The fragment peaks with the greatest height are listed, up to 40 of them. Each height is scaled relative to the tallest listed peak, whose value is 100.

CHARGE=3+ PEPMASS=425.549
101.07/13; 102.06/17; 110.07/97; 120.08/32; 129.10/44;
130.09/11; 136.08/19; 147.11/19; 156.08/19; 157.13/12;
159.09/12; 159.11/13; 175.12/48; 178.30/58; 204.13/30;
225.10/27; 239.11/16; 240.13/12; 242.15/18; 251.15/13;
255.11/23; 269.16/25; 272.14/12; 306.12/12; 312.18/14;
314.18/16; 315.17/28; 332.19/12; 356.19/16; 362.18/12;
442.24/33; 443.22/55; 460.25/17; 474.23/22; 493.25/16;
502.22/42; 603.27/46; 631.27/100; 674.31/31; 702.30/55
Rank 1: DRTEEAIQQGK
Probability correct: 0.99
Also possible: n/a
Mods: none; Chemical formula: C51H87N17O21; Theoretical neutral mass: 1273.6262 Da; Explained intensity: 58%; Backbone bonds with an ion: 8 of 10; Source protein: Tyrosinase copper-binding domain-containing protein (O3P69_015327, A0AAW0T6A2); Position in protein: 564-574; Species: Scylla paramamosain; Neutral mass: 1273.625 Da
What each peak is:
147.11: y1
204.13: y2
332.19: y3
460.25: y4
272.14: b2
502.22: b4
631.27: b5
702.30: b6
129.10: y1-H2O
130.09: y1-NH3
314.18: y3-H2O
315.17: y3-NH3
442.24: y4-H2O
443.22: y4-NH3
493.25: y9-H2O(2+)
255.11: b2-NH3
474.23: a4
603.27: a5
674.31: a6
101.07: imm Q
102.06: imm E

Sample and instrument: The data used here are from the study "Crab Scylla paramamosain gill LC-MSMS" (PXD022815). Sample from Scylla paramamosain. Label-free proteomics of mud crab gills to study responses to low (5 ppt) and high (33 ppt) salinity compared with 25 ppt control, after 6 hours and 10 days of exposure. Three individuals per group were sampled. Protease: trypsin. These are HCD spectra acquired on Orbitrap Fusion Lumos.